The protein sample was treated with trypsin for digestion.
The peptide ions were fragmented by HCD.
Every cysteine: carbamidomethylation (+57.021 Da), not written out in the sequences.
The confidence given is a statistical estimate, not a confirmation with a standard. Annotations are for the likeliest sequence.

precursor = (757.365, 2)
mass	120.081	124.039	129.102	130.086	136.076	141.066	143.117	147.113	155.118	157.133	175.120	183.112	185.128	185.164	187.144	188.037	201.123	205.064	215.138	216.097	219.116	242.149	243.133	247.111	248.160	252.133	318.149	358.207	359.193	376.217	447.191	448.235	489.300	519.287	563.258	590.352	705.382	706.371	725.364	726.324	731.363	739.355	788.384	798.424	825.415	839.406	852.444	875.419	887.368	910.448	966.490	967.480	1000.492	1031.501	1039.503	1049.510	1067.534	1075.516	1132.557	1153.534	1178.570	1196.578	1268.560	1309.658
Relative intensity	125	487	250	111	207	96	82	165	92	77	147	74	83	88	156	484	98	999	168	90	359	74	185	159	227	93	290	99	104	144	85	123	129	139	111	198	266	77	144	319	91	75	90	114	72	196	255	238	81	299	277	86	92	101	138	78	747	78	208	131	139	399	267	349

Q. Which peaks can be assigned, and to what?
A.
147.113: y1 +K
248.160: y2 +T
376.217: y3 +Q
489.300: y4 +L
590.352: y5 +T
705.382: y6 +N[Deamidated]
852.444: y7 +F
966.490: y8 +N
1067.534: y9 +T
1196.578: y10 +E
1309.658: y11 +L
205.064: b2 +GM[Oxidation]
318.149: b3 +L
447.191: b4 +E
129.102: y1-H2O
130.086: y1-NH3
358.207: y3-H2O
359.193: y3-NH3
1049.510: y9-H2O
1178.570: y10-H2O
141.066: b2-CH4SO
725.364: parent-CH4SO++
187.144: int. TL-CO
215.138: int. TL
216.097: int. TN
242.149: int. LQ
243.133: int. LE
120.081: Imm-F

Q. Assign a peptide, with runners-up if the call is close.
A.
#1 GM[Oxidation]LETNFN[Deamidated]TLQTK, high, 99%

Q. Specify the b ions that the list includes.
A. b2, b3 and b4.

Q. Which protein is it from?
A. Alpha-actinin-1 (ACTN1, A0A2B4S9F1), residues 329 to 341.

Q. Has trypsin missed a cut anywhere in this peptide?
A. No site was missed.